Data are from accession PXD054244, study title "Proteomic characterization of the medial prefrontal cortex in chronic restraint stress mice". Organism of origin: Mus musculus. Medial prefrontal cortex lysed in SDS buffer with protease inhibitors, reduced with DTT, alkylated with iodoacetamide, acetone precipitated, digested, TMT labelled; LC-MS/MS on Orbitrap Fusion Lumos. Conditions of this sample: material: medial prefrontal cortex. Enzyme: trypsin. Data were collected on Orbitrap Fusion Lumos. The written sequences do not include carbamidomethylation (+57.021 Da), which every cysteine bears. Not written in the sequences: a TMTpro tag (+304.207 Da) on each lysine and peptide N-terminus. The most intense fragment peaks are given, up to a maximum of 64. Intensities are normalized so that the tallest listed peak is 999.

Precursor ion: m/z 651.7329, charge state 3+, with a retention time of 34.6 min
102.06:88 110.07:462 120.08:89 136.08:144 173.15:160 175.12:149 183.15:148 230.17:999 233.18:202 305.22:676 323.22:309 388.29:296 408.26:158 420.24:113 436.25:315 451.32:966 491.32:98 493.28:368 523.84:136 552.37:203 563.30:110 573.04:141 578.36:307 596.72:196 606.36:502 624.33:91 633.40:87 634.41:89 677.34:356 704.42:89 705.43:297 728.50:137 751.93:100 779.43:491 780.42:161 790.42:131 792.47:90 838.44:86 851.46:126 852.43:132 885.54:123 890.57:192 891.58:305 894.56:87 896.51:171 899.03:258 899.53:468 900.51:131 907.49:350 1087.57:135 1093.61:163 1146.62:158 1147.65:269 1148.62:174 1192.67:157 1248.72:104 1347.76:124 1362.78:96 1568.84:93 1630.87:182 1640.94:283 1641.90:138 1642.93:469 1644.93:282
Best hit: MGIVSDYKK (99%)
Modified residues: only the fixed ones | Theoretical neutral mass: 1952.1587 Da | Matched intensity: 30% | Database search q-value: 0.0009 | Protein match: Ubiquitin-like modifier-activating enzyme 5 (Uba5, Q8VE47) | Residues: 60-68
Ion assignments: {"imm. Y": 136.08, "cleaved tag": 305.22, "a1": 408.26, "b1": 436.25, "y1": 451.32, "b2": 493.28, "y3^2": 523.84, "a3": 578.36, "b3": 606.36, "b4": 705.43, "b8^2": 751.93, "b5": 792.47, "b6": 907.49}